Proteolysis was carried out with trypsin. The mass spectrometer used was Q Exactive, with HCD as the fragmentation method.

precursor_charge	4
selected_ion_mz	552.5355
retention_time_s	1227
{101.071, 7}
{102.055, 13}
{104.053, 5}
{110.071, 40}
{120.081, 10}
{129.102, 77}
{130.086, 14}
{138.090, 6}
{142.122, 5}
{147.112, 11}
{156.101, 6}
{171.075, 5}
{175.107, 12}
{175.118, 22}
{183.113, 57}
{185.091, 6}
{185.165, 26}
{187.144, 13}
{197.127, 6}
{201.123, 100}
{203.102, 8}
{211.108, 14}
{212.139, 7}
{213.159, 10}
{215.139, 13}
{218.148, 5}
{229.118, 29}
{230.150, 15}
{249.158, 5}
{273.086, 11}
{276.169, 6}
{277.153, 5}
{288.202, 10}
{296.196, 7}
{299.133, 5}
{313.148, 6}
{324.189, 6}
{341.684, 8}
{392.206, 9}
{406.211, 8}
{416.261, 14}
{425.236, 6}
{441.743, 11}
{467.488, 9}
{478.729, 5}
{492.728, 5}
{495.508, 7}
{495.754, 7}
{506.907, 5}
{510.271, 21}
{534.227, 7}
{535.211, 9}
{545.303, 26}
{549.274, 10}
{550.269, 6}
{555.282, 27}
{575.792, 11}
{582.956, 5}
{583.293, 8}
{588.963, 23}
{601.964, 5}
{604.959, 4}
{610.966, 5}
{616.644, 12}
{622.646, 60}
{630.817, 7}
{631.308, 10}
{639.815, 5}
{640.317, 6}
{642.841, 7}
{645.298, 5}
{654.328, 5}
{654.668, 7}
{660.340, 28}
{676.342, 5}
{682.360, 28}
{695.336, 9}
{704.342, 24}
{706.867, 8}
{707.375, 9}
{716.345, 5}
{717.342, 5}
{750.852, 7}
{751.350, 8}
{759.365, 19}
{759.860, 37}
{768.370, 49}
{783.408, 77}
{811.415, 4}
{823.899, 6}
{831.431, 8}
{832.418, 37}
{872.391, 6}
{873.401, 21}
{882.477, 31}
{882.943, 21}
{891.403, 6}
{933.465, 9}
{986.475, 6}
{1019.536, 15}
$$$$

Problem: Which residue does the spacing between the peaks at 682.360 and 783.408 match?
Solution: The residue matching the gap of 101.048 is threonine (T), residue mass 101.048.

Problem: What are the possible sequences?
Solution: EVITTKQEQMHVTHEQIR
Match probability: 99%

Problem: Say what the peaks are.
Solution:
- Q immonium, 101.071
- a1, 102.055
- M immonium, 104.053
- H immonium, 110.071
- internal-TT-CO, 175.107
- y1, 175.118
- internal-TT-H2O, 185.091
- internal-VI-CO, 185.165
- internal-IT-CO, 187.144
- internal-IT-H2O, 197.127
- a2, 201.123
- internal-TT, 203.102
- b2-H2O, 211.108
- internal-TK-H2O, 212.139
- internal-VI, 213.159
- internal-IT, 215.139
- b2, 229.118
- internal-TK, 230.150
- y2, 288.202
- b3-H2O, 324.189
- y5^2+, 341.684
- y6^2+, 392.206
- y3, 416.261
- b4-H2O, 425.236
- y7^2+, 441.743
- y16^4+, 495.508
- y16^4+ isotope, 495.754
- y8^2+, 510.271
- y4, 545.303
- y13^3+, 555.282
- y9^2+, 575.792
- y14^3+, 588.963
- y15^3+, 622.646
- y10-H2O^2+, 630.817
- y10-NH3^2+, 631.308
- y10^2+, 639.815
- y10^2+ isotope, 640.317
- b11-H2O^2+, 654.328
- y16^3+, 660.340
- y5, 682.360
- y11-H2O^2+, 695.336
- y11^2+, 704.342
- y12-H2O^2+, 759.365
- y12-NH3^2+, 759.860
- y12^2+, 768.370
- y6, 783.408
- y13-NH3^2+, 823.899
- y13^2+, 832.418
- y7, 882.477
- y14^2+, 882.943
- y15^2+, 933.465
- y8, 1019.536